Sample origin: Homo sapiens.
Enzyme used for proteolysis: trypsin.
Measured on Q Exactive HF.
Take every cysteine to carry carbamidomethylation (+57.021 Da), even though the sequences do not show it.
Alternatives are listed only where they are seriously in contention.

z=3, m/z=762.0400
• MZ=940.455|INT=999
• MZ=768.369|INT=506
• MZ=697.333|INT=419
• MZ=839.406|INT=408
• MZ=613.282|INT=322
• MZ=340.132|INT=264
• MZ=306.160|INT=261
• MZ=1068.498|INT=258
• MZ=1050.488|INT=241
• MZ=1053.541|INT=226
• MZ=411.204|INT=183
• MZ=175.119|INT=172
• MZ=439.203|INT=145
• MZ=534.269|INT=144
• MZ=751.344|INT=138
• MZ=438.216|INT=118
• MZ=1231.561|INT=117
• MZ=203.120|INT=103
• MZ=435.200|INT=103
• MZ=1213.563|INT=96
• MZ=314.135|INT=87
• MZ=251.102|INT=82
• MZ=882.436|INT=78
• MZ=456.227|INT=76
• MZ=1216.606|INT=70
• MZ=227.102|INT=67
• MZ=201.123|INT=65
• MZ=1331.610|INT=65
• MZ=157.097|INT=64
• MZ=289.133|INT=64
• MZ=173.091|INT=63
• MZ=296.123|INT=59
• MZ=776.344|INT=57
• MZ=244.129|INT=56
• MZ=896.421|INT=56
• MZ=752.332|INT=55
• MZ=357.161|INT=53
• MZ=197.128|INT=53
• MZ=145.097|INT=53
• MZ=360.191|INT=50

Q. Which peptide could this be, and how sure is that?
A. QPMVPESLADYITAAYVEMR [0.99]

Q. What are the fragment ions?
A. 145.097: int. TA-CO | 173.091: int. TA | 175.119: y1+ | 197.128: int. VP | 201.123: int. SL | 227.102: int. PE | 244.129: int. TAA | 289.133: y2-NH3+ | 296.123: int. PES-H2O | 306.160: y2+ | 314.135: int. PES | 340.132: b3-NH3+ | 357.161: b3+ | 411.204: y7-H2O++ | 435.200: y3+ | 438.216: b4-H2O+ | 439.203: b4-NH3+ | 456.227: b4+ | 534.269: y4+ | 613.282: int. PESLAD | 697.333: y5+ | 751.344: b7-H2O+ | 752.332: b7-NH3+ | 768.369: y6+ | 839.406: y7+ | 882.436: b8+ | 940.455: y8+ | 1050.488: b10-H2O+ | 1053.541: y9+ | 1068.498: b10+ | 1213.563: b11-H2O+ | 1216.606: y10+ | 1231.561: b11+

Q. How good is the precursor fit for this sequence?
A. +2.9 ppm, based on a calculated m/z of 762.0378.

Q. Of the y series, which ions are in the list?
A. y1, y2, y3, y4, y5, y6, y7, y8, y9 and y10.

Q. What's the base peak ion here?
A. Ion: y8+. m/z: 940.455. Corresponds to the last 8 residues (TAAYVEMR), charge 1+.